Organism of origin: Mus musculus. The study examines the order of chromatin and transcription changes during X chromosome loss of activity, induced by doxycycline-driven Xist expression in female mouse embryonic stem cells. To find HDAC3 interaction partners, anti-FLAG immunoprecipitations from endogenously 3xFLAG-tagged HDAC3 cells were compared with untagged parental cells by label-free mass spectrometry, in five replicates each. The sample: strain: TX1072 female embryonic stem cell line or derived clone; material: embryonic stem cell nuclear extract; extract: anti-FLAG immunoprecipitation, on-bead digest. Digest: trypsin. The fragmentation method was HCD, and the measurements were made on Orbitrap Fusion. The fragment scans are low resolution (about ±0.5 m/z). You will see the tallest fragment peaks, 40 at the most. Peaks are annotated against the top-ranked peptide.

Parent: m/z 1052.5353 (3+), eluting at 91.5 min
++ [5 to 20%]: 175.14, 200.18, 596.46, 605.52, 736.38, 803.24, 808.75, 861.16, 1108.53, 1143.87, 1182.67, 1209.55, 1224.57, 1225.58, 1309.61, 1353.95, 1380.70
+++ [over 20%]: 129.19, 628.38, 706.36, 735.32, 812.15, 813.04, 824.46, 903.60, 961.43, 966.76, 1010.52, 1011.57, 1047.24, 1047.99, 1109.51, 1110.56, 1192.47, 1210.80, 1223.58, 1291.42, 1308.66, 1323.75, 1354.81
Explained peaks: y1 +R = 175.14 | y8 = 1010.52 | y9 +V = 1109.51 | y10 +N = 1223.58 | y21^2 = 1210.80 | b6 = 735.32 | b8 +LL = 961.43 | b9 +F = 1108.53 | b10 +T = 1209.55 | b10^2 = 605.52 | b11 +V = 1308.66 | b14^2 +AKD = 812.15 | b17^2 +PIV = 966.76 | b22^2 = 1291.42 | b10-NH3 = 1192.47 | y7 or y14^2 = 824.46 | y8+i = 1011.57 | y10+i = 1224.57 | b11+i = 1309.61
Candidate: YNREGDLLFTVAKDPIVNVWYSVNGER at M+1 [0.25]; or YNREGDLLFTVAKDPIVN(deam)VWYSVNGER [0.10]; or something else [0.65]
Measured neutral mass: 3154.584 Da (M+1 peak)